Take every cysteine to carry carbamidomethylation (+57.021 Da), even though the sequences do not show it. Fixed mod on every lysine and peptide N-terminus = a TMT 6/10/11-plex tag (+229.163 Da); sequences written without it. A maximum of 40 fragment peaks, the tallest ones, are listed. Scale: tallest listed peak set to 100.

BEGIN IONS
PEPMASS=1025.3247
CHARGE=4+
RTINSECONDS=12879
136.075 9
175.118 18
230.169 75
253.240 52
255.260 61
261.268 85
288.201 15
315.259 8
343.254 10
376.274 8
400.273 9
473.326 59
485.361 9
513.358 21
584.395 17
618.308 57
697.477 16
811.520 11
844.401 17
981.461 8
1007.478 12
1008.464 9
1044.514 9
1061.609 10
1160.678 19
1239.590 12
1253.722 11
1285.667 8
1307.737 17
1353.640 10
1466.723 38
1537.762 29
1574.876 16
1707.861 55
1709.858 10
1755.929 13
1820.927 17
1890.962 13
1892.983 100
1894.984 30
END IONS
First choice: AMADPEVTQILKDPAMQLILQQMEKDPK
Confidence in the match: 0.90
Theoretical neutral mass: 4097.2750 Da; Error: -1.3 ppm; Matched intensity: 25%; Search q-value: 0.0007; Measured neutral mass: 4097.270 Da; Order not fixed by the main ion series: A1-D4, P5-E6, V7-T8, Q9-I10, L11-I19, L20-D26
Peaks accounted for:
- cleaved tag, 230.17
- y1, 376.27
- y2, 473.33
- b4, 618.31
- b6, 844.40
- b8, 1044.51
- b10, 1285.67
- y9, 1574.88

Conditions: Species sampled: Mytilus galloprovincialis. Recorded for this sample: run type: fraction series; material: gills; mixed conditions: control, solvent control (acetone) and TDCPP 10 µg/L at 7 and 28 days; extract: high pH reversed-phase peptide fraction; fraction: fraction 8. Proteolytic enzyme: trypsin. Instrument | LTQ Orbitrap Elite.